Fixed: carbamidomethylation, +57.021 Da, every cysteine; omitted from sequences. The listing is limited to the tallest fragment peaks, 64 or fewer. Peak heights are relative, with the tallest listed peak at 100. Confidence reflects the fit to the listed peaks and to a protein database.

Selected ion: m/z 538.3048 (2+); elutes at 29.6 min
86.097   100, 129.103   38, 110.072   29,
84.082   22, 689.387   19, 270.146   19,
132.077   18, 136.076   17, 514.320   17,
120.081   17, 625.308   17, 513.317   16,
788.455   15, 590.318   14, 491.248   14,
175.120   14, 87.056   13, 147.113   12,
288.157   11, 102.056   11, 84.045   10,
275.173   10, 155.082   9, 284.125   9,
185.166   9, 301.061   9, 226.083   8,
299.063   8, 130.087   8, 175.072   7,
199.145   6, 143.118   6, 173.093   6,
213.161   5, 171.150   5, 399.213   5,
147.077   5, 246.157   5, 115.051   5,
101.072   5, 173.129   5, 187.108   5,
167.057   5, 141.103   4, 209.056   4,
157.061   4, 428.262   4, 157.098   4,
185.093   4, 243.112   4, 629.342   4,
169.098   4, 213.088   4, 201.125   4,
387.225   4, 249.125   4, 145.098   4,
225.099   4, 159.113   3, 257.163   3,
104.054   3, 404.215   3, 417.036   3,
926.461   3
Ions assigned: 84.05: imm(E-H2O), 84.08: imm(K-NH3), 86.10: imm(L/I), 102.06: imm(E), 129.10: y1-H2O, 130.09: y1-NH3, 147.08: a2, 147.11: y1, 157.06: b2-H2O, 175.07: b2, 201.13: y2-NH3, 257.16: y3-H2O, 270.15: b3-H2O, 275.17: y3, 288.16: b3, 387.23: b4, 404.22: y4, 491.25: y5, 590.32: y6, 689.39: y7, 788.46: y8
Peptide call: SSIVVVSEGAK
Probability: 99%
Formula: C46H82N12O17; Precursor mass error: +2.7 ppm; Explained intensity: 50%; Bond coverage: 8 of 10; Measured neutral mass: 1074.595 Da; Residues the ladder does not order: G9-A10

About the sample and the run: The study covers Candidatus Kuenenia stuttgartensis and Candidatus Brocadia sapporoensis. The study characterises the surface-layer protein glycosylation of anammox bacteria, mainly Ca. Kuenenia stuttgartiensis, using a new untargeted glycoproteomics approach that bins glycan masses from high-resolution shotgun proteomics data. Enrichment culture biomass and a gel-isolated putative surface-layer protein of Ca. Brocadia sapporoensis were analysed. Experimental condition: material: enrichment culture biomass. Proteolysis: trypsin. Fragmentation by HCD; spectra measured on Q Exactive.